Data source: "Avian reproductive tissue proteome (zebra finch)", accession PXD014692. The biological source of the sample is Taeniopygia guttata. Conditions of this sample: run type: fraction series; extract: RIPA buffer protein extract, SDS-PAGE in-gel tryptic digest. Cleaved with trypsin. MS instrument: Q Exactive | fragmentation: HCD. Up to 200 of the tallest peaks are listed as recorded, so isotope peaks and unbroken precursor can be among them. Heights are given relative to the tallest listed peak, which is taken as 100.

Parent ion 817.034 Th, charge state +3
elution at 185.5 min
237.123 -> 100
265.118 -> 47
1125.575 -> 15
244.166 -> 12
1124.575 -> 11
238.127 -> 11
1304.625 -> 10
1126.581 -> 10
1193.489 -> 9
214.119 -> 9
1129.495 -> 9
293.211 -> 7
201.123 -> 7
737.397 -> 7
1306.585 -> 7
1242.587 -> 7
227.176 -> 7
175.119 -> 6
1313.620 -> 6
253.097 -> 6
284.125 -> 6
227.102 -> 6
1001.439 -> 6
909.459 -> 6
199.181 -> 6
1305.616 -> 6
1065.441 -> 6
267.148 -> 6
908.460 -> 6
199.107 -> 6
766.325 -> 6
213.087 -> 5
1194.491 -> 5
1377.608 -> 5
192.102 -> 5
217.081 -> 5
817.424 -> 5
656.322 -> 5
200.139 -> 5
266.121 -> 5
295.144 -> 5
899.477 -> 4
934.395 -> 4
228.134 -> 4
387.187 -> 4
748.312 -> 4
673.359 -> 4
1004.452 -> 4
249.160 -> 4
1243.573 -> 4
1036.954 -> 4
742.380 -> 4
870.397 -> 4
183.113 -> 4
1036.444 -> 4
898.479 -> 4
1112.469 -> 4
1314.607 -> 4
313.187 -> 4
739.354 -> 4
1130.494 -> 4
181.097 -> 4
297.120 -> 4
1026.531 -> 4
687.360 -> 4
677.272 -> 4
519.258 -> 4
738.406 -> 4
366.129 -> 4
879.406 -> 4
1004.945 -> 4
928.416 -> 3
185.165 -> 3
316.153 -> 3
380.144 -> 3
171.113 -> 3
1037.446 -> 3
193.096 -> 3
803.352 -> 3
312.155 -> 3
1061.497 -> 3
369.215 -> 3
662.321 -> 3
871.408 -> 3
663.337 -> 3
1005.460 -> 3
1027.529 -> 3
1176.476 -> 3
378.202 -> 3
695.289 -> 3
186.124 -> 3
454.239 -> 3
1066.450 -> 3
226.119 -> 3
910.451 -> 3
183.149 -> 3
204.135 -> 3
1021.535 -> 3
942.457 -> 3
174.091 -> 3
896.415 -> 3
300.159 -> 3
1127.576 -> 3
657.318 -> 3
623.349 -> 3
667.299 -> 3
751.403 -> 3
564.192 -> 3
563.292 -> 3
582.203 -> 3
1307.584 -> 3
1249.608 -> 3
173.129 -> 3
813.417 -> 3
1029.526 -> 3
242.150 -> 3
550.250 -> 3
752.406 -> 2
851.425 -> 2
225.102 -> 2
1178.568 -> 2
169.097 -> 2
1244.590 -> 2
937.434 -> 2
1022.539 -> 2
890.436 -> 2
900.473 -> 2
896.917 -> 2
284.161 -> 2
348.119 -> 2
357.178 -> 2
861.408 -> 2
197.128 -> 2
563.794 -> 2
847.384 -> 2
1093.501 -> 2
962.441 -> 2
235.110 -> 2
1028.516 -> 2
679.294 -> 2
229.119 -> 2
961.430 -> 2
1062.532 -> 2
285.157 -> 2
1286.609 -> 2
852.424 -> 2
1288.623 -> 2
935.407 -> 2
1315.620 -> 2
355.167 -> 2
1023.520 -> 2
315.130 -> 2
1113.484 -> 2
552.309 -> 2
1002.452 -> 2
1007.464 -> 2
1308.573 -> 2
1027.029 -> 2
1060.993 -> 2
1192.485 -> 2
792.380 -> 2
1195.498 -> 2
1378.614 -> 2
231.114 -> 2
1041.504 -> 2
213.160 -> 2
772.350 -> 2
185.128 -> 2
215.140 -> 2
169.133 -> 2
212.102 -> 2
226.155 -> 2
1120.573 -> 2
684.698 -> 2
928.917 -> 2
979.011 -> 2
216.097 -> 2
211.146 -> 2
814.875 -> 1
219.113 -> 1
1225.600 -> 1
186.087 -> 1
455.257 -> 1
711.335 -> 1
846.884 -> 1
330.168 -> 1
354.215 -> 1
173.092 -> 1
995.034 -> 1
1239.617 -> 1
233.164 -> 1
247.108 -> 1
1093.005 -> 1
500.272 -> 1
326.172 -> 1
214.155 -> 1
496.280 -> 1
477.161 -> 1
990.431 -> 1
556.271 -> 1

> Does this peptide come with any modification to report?
Yes, the peptide carries oxidation on M15 and oxidation on M17.

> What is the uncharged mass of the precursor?
The expression (m/z − 1.00728) × 3 evaluates to 2448.080 Da.

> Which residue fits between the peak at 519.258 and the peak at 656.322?
The gap is 137.064, which matches histidine (H), residue mass 137.059.

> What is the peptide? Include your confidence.
TYISEYSDLAIQMMM[Oxidation]HM[Oxidation]QPK (prob. 0.90); else TYISEYSDLAIQMM[Oxidation]MHM[Oxidation]QPK (prob. 0.10)

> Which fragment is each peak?
237.123 = a2 | 265.118 = b2 | 244.166 = y2 | 238.127 = a2 isotope | 1193.489 = y9 | 1129.495 = y9-CH4SO | 1306.585 = y10 | 1242.587 = y10-CH4SO | 1313.620 = y11-CH4SO | 1001.439 = y8-CH4SO | 1065.441 = y8 | 1194.491 = y9 isotope | 1377.608 = y11 | 656.322 = y5 | 266.121 = b2 isotope | 934.395 = y7 | 387.187 = internal SDLA | 1004.452 = y17-CH4SO++ | 1036.954 = y17++ isotope | 870.397 = y7-CH4SO | 1036.444 = y17++ | 313.187 = internal AIQ | 739.354 = y6-CH4SO | 1130.494 = y9-CH4SO isotope | 519.258 = y4 | 366.129 = internal YSD | 1004.945 = y17-CH4SO++ isotope | 928.416 = y15++ | 316.153 = internal SDL | 380.144 = internal SEY | 803.352 = y6 | 312.155 = internal ISE-H2O | 1061.497 = y18-CH4SO++ isotope | 871.408 = y7-CH4SO isotope | 1176.476 = y9-NH3 | 378.202 = b3 | 1066.450 = y8 isotope | 896.415 = y15-CH4SO++ | 1307.584 = y10 isotope | 896.917 = y15-CH4SO++ isotope | 348.119 = internal YSD-H2O | 847.384 = y14++ isotope | 1093.501 = y18++ isotope | 1060.993 = y18-CH4SO++ | 1195.498 = y9 2nd isotope | 1378.614 = y11 isotope | 226.155 = y2-H2O | 928.917 = y15++ isotope | 846.884 = y14++ | 330.168 = internal ISE | 354.215 = y3-H2O | 247.108 = b2-H2O | 1093.005 = y18++

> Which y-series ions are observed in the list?
y2, y4, y5, y6, y7, y8, y9, y10, y11, y14, y15, y17 and y18.

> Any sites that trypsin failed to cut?
None present.